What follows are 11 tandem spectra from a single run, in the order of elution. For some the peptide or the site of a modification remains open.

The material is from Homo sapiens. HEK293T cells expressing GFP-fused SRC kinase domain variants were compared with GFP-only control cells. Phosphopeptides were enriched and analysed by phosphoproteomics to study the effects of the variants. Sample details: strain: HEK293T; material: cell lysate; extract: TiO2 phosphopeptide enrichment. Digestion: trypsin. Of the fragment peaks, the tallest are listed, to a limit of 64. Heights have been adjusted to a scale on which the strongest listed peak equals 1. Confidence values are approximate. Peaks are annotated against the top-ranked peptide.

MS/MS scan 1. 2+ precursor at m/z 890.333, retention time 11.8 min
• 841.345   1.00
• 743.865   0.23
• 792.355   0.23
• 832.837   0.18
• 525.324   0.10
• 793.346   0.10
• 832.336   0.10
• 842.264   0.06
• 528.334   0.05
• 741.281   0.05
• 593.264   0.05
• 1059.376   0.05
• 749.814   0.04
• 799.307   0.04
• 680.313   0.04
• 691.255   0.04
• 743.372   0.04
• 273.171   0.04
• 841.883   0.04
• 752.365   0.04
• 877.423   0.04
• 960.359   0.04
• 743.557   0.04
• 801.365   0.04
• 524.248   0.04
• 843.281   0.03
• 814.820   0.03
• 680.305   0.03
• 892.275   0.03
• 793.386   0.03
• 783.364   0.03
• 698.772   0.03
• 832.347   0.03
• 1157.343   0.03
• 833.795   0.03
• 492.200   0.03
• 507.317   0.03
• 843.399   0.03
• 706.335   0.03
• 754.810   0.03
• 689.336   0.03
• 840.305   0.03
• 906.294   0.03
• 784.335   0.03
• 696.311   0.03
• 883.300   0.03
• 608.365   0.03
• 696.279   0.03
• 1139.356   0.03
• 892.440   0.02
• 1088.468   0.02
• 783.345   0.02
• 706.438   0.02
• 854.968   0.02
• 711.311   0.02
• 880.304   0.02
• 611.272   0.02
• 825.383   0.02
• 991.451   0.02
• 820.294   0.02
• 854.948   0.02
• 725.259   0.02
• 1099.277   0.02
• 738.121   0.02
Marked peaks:
- y4, 525.324
- y5, 706.335
- y6, 793.386
- y7, 960.359
- y13 2+, 833.795
- b5, 524.248
- b6, 691.255
- b7, 820.294
- y4-H2O, 507.317
- y5-H3PO4, 608.365
- y8-H3PO4, 991.451
- y12-H3PO4 2+, 741.281
- b6-H3PO4, 593.264
- b10-H3PO4, 1157.343
- precursor-H3PO4 2+, 841.345
Top candidate: LSGEHS(+79.97)ES(+79.97)ST(+79.97)PRPR - 0.55; alternatively LSGEHS(+79.97)ESS(+79.97)T(+79.97)PRPR - 0.35
Too few site-determining ions to place the modification firmly.

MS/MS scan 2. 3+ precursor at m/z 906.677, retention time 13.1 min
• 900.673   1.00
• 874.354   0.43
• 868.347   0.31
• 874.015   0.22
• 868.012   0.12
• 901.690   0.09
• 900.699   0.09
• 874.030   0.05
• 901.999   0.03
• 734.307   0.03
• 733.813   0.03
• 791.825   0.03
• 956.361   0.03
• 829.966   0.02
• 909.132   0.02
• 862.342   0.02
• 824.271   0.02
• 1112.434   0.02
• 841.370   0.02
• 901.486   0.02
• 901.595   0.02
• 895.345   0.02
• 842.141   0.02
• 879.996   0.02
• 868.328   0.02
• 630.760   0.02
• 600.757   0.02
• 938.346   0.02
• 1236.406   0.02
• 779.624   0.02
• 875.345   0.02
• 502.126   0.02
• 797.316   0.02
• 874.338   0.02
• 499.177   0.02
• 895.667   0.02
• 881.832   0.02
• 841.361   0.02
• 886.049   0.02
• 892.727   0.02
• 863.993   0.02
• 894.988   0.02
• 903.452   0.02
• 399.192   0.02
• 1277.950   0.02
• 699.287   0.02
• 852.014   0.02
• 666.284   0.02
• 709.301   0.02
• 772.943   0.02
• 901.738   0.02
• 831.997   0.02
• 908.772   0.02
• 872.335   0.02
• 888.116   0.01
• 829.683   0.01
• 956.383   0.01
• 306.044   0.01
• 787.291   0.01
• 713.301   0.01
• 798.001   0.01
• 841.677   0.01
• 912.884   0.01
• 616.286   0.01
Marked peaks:
- y7, 872.335
- y10 2+, 600.757
- y12 2+, 733.813
- y14 2+, 881.832
- b8, 956.361
- b13 2+, 824.271
- y11-H3PO4 2+, 616.286
- b4-H3PO4, 399.192
- b8-H2O, 938.346
- b21-NH3 2+, 1277.950
- precursor-H3PO4 3+, 874.015
- precursor-H2O 3+, 900.673
- precursor-H3PO4 3+ isotope, 874.354
Top candidate: ETS(+79.97)VSKEDT(+79.97)DHEEKAS(+79.97)NEDVTK - 0.20; alternatively ETSVS(+79.97)KEDT(+79.97)DHEEKAS(+79.97)NEDVTK - 0.15; alternatively ET(+79.97)SVSKEDT(+79.97)DHEEKAS(+79.97)NEDVTK - 0.10; alternatively ETS(+79.97)VS(+79.97)KEDTDHEEKAS(+79.97)NEDVTK - 0.05; alternatively something else - 0.50
Too few site-determining ions to place the modification firmly.

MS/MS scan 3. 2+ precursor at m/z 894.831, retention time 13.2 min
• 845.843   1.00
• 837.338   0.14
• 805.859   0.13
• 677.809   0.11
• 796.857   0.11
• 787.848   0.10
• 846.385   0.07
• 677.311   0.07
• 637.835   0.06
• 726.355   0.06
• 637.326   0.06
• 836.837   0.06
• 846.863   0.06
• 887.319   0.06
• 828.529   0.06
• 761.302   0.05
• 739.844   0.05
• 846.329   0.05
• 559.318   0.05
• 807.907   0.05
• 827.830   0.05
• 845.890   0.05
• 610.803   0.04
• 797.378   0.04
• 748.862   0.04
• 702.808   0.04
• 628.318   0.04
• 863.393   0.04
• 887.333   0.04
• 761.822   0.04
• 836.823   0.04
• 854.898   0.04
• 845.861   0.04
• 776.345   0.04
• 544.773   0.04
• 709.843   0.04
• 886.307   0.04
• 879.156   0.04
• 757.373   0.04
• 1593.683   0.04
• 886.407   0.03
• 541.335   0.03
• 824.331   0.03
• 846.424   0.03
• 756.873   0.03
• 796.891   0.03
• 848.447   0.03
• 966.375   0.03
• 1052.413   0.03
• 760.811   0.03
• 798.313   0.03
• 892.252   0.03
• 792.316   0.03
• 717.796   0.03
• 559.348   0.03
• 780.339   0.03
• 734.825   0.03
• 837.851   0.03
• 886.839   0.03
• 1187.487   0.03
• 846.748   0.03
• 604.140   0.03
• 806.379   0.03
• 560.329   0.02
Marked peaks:
- y5, 559.318
- y7, 863.393
- y12 2+, 677.311
- y13 2+, 760.811
- b5, 604.140
- y12-H3PO4 2+, 628.318
- precursor-H3PO4 2+, 845.843
- precursor-NH3 2+, 886.307
- y12 2+ isotope, 677.809
Top candidate: S(+79.97)TS(+79.97)PAGQHHS(+79.97)PISSR - 0.35; alternatively ST(+79.97)S(+79.97)PAGQHHS(+79.97)PISSR - 0.05; alternatively something else - 0.60
Too few site-determining ions to place the modification firmly.

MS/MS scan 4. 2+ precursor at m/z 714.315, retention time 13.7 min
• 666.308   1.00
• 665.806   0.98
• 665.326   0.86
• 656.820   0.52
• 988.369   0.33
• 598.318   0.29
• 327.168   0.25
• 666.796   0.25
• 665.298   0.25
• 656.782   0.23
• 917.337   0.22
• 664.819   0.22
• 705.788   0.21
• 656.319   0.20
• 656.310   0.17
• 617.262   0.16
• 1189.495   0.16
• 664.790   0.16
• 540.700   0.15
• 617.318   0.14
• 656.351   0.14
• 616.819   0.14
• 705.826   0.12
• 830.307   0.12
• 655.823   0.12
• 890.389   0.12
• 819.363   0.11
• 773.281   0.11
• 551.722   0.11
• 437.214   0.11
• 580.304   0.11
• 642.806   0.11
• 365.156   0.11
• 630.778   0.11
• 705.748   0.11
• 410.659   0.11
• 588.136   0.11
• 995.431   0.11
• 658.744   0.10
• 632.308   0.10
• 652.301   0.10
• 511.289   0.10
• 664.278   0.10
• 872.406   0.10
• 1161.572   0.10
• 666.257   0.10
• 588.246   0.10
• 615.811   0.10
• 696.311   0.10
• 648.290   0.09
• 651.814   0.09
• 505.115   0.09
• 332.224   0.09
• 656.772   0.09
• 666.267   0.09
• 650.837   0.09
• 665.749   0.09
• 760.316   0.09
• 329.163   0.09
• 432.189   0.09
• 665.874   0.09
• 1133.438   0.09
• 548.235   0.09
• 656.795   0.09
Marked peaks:
- y7, 773.281
- y8, 830.307
- y9, 917.337
- y10, 988.369
- b4, 327.168
- b6, 511.289
- b7, 598.318
- y9-H3PO4, 819.363
- y10-H3PO4, 890.389
- y13-H3PO4, 1161.572
- y14-H2O 2+, 656.782
- b7-H2O, 580.304
- precursor-H3PO4 2+, 665.326
- precursor-NH3 2+, 705.788
Top candidate: PAASIASGGSNSS(+79.97)NK - 0.30; alternatively PAASIASGGSNS(+79.97)SNK - 0.30; alternatively PAASIASGGS(+79.97)NSSNK - 0.20; alternatively something else - 0.20
Too few site-determining ions to place the modification firmly.

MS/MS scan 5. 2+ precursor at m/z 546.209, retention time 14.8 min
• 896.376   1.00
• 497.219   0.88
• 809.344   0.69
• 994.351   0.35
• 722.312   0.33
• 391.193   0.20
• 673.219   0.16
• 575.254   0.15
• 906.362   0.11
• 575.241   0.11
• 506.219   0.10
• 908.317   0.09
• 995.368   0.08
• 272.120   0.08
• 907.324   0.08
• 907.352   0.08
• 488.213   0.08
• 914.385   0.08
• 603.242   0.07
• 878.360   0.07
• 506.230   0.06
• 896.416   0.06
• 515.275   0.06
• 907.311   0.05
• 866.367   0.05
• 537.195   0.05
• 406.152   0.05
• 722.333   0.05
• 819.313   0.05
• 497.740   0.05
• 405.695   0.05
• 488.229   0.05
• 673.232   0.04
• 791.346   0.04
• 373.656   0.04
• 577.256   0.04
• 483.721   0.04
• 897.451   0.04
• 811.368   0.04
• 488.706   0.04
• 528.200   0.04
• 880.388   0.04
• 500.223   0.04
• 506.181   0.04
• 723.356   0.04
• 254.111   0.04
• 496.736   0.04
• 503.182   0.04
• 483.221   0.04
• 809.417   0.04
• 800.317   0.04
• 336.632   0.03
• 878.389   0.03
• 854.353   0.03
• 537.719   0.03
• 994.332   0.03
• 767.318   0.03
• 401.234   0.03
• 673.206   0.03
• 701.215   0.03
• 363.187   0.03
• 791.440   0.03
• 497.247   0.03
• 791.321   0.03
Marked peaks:
- y3, 391.193
- y4, 506.219
- y5, 673.219
- y7, 907.324
- y8, 994.351
- b3, 272.120
- b6, 701.215
- y5-H3PO4, 575.241
- y6-H3PO4, 722.312
- y7-H3PO4, 809.344
- y8-H3PO4, 896.376
- b3-H2O, 254.111
- b5-H3PO4, 488.213
- b6-H3PO4, 603.242
- b8-H3PO4, 819.313
- precursor-H3PO4 2+, 497.219
- precursor-H2O 2+, 537.195
Top candidate: PSSFS(+79.97)DSER - 0.99
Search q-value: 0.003

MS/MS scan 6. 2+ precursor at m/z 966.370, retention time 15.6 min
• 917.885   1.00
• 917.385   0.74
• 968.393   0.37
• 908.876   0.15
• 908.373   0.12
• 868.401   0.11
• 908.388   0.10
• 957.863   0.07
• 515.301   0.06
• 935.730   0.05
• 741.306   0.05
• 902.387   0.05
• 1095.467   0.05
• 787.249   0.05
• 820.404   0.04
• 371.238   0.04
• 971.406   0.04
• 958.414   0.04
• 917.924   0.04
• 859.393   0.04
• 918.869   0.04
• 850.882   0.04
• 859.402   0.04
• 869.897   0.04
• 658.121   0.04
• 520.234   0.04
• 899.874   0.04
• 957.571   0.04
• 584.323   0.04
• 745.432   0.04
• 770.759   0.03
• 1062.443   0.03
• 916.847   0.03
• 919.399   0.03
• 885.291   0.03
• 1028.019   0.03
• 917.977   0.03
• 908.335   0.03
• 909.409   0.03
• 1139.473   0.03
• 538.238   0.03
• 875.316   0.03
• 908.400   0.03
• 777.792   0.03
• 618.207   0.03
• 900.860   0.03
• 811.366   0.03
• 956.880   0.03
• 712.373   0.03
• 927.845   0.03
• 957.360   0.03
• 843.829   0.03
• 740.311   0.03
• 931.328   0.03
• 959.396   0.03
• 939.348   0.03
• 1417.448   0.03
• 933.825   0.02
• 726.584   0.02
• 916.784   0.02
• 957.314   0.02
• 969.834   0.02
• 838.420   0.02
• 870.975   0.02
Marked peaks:
- y3, 371.238
- y4, 538.238
- y6, 740.311
- y11, 1417.448
- y13 2+, 843.829
- b5, 515.301
- y4-H2O, 520.234
- b6-H3PO4, 584.323
- b7-H3PO4, 712.373
- precursor-H3PO4 2+, 917.385
- precursor-H2O 2+, 957.360
- precursor-NH3 2+, 957.863
- precursor-H3PO4 2+ isotope, 917.885
Top candidate: SSARLS(+79.97)QS(+79.97)SQDSS(+79.97)PVR - 0.20; alternatively SSARLS(+79.97)QSS(+79.97)QDSS(+79.97)PVR - 0.15; alternatively SSARLS(+79.97)QSSQDS(+79.97)S(+79.97)PVR - 0.15; alternatively SSARLSQS(+79.97)S(+79.97)QDSS(+79.97)PVR - 0.05; alternatively something else - 0.45
Too few site-determining ions to place the modification firmly.

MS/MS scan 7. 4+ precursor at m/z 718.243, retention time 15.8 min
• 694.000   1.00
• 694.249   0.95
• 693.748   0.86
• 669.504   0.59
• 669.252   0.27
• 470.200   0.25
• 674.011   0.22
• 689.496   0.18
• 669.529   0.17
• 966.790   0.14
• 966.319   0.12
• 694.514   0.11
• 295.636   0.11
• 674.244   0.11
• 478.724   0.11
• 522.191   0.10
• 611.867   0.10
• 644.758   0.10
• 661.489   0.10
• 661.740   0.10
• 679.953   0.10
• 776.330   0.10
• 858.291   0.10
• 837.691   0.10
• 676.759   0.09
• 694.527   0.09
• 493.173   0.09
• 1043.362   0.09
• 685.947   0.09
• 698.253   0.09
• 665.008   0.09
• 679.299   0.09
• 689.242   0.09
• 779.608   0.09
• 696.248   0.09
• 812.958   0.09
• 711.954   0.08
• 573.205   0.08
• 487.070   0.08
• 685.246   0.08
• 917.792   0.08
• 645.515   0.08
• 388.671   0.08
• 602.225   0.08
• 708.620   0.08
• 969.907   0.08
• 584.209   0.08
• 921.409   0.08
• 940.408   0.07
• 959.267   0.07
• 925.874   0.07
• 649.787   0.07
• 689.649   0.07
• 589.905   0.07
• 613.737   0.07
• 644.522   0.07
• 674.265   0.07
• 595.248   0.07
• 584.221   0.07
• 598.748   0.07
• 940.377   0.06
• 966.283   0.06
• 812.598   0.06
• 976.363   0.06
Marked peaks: no ion series assigned
Top candidate: not identified

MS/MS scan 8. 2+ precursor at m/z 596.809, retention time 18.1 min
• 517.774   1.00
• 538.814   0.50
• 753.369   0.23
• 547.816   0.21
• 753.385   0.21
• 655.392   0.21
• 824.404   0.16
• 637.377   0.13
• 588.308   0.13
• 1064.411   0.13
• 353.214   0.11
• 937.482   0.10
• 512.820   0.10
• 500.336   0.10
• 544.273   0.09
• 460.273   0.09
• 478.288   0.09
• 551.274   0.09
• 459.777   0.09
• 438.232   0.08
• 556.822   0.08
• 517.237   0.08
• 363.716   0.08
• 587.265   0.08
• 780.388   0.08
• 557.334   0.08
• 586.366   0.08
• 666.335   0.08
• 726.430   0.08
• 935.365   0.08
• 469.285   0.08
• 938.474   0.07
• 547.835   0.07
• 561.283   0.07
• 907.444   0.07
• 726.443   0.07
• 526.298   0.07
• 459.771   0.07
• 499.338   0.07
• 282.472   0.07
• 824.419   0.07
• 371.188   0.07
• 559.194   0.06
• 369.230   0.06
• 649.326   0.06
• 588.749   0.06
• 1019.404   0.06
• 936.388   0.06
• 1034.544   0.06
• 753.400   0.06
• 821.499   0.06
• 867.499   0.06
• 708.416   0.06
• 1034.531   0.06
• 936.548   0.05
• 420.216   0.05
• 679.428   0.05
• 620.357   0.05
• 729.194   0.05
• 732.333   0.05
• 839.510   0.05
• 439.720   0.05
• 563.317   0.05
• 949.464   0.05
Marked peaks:
- y4, 499.338
- y5, 666.335
- y6, 753.369
- y7, 824.404
- y8, 937.482
- y9, 1034.544
- y9 2+, 517.774
- y10 2+, 561.283
- y6-H3PO4, 655.392
- y7-H3PO4, 726.430
- y7-H3PO4 2+, 363.716
- y8-H3PO4, 839.510
- y9-H3PO4, 936.548
- precursor-H3PO4 2+, 547.816
Top candidate: ASPLASS(+79.97)PVRK - 0.70; alternatively ASPLAS(+79.97)SPVRK - 0.25
Too few site-determining ions to place the modification firmly.

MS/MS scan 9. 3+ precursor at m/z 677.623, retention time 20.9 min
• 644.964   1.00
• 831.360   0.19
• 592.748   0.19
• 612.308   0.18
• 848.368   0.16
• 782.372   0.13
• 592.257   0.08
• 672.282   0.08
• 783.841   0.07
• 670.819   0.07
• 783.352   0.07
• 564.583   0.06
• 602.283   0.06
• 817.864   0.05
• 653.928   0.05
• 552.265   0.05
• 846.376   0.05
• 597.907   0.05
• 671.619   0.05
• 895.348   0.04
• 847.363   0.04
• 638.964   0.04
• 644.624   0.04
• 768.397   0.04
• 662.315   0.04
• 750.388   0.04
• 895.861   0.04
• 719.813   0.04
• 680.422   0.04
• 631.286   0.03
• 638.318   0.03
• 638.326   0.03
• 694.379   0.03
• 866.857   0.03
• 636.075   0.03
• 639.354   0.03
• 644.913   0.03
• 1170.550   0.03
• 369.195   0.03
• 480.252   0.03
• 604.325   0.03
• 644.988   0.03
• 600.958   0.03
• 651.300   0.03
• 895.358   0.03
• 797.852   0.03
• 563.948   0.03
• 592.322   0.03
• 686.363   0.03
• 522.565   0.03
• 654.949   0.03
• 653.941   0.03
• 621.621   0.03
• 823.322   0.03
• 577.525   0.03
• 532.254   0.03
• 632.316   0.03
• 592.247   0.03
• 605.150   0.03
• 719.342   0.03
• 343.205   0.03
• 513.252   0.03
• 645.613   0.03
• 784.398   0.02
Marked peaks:
- y10 2+, 592.247
- y13 2+, 783.352
- y14 2+, 866.857
- y15 2+, 895.358
- y17 3+, 653.941
- b8, 848.368
- b11, 1170.550
- b13 2+, 719.813
- y14-H3PO4 2+, 817.864
- y15-H3PO4 2+, 846.376
- b8-H3PO4, 750.388
- b13-H3PO4 2+, 670.819
- b14-H3PO4 2+, 719.342
- b16-H3PO4 2+, 831.360
- precursor-H3PO4 3+, 644.964
- precursor-H2O 3+, 671.619
- y15 2+ isotope, 895.861
Top candidate: AGLGS(+79.97)PERPPKTS(+79.97)PGS(+79.97)PR - 0.75; alternatively AGLGS(+79.97)PERPPKT(+79.97)SPGS(+79.97)PR - 0.10
Too few site-determining ions to place the modification firmly.

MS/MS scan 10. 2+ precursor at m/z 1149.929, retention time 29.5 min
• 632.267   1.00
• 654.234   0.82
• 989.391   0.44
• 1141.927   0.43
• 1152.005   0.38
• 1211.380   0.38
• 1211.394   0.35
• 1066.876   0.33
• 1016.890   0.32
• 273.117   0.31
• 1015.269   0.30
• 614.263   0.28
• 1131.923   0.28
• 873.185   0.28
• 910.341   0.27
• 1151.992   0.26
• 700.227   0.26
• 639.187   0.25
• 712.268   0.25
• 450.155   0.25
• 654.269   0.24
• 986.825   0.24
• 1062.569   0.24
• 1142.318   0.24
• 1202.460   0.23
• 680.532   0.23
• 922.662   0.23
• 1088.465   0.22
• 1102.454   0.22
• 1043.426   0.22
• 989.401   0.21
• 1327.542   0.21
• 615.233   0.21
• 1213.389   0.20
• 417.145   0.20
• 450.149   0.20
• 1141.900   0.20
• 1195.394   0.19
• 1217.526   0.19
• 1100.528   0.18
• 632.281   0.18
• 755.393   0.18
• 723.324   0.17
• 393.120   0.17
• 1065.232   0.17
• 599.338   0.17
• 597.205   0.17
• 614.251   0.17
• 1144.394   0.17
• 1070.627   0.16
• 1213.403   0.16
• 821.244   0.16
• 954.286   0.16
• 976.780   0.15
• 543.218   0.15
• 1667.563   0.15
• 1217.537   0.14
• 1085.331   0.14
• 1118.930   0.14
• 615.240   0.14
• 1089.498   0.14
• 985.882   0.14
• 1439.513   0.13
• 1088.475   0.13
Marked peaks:
- y4, 393.120
- y5, 450.149
- y6, 597.205
- y7, 654.234
- y9, 954.286
- y11, 1211.394
- y13, 1439.513
- y15, 1667.563
- b3, 273.117
- b7, 632.267
- b10, 989.401
- b11, 1088.465
- b7-H2O, 614.251
- b7-NH3, 615.240
- b13-H2O, 1327.542
Top candidate: QGSGSSQPMEVQEGY(+79.97)GFGSGDD - 0.90
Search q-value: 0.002; Termini: one end was not made by the enzyme

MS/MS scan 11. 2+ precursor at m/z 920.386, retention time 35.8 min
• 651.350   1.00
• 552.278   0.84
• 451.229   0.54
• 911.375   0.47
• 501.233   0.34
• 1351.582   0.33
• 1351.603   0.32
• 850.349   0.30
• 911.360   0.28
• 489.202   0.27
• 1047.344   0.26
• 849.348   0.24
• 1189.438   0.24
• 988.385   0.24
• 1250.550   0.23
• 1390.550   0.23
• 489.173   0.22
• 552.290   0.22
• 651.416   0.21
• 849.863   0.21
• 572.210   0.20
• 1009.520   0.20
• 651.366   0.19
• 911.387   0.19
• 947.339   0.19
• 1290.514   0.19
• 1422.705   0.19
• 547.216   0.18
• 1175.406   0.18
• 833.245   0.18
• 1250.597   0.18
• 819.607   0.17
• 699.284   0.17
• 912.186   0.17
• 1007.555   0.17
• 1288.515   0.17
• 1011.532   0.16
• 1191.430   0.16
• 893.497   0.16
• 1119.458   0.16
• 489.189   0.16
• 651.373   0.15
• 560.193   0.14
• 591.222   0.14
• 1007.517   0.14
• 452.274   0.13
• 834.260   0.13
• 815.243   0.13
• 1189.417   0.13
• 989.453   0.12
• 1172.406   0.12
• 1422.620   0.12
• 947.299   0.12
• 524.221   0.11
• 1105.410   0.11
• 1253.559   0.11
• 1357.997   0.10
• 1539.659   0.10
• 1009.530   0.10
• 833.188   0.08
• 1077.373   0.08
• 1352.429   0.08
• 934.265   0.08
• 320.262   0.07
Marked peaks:
- y3, 451.229
- y4, 552.278
- y5, 651.350
- y8, 1007.517
- y9, 1250.550
- y10, 1351.603
- y11, 1422.620
- y13 2+, 849.348
- b5, 489.173
- b7, 833.245
- b8, 947.299
- b10, 1189.417
- b11, 1288.515
- b6-H2O, 572.210
- b7-H2O, 815.243
- b10-NH3, 1172.406
- precursor-H2O 2+, 911.375
Top candidate: AAC(+57.02)DATY(+79.97)NEIVTFER - 0.99
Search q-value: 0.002; Termini: one end was not made by the enzyme